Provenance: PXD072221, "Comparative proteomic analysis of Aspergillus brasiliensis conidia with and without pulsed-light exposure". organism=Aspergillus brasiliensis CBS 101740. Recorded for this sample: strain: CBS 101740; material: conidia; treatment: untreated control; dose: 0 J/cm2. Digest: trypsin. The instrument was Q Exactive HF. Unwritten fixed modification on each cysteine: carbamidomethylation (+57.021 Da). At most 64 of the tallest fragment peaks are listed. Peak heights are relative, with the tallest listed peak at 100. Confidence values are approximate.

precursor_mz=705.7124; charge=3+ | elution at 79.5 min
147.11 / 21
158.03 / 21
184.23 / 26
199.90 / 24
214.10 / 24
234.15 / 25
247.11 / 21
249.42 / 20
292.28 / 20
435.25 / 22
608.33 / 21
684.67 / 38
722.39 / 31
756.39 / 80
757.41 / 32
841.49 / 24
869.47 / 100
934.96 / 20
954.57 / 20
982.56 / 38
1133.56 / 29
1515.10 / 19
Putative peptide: RSTPSVAGIIYTFGGQFVSK
How sure: 0.90
Modifications: none | Calculated monoisotopic mass: 2114.1160 Da | Precursor mass error: -0.3 ppm | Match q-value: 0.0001 | Organism: Aspergillus brasiliensis | Observed mass: 2114.115 Da | Residues the ladder does not order: R1-G8, Y11-F13, Q16-V18
Labelled peaks: y1 (147.11), y2 (234.15), b9++ (435.25), y5 (608.33), y7 (722.39), b8 (756.39), a9 (841.49), b9 (869.47), a10 (954.57), b10 (982.56), y10 (1133.56)